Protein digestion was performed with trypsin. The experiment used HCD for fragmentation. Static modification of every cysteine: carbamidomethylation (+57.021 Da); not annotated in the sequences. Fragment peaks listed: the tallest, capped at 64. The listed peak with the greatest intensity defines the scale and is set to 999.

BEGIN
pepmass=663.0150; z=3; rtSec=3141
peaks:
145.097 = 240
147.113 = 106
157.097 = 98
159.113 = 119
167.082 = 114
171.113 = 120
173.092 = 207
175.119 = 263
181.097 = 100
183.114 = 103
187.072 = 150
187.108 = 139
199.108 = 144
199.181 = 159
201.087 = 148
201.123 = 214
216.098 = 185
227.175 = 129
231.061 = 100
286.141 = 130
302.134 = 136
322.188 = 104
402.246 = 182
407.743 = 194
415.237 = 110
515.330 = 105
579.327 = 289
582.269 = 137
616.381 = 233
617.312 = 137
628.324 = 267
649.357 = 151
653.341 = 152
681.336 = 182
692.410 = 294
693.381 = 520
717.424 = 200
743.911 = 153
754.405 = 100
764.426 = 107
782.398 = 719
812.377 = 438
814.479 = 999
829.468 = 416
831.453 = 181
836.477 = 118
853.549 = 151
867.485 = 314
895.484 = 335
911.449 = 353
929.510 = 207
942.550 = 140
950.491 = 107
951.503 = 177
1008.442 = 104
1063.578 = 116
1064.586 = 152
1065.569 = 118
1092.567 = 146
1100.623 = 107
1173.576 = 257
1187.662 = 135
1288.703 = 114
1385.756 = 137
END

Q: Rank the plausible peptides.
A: ADVTNTPTSSAIHIFSAVR
Match confidence: 99%
Other possibilities: nothing close

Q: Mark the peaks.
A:
y1: 175.119
b2: 187.072
b3: 286.141
y7 2+: 415.237
y5: 579.327
y6: 692.410
y13 2+: 693.381
y14 2+: 743.911
y7: 829.468
y8: 942.550
y10: 1100.623
y11: 1187.662
y12: 1288.703
y13: 1385.756
Probable co-eluting peptide: DDGQVMVMEFR, 2+, precursor 663.80. Ions: b2 231.061, y2 322.188, y4 582.269, y5 681.336, y6 812.377, y7 911.449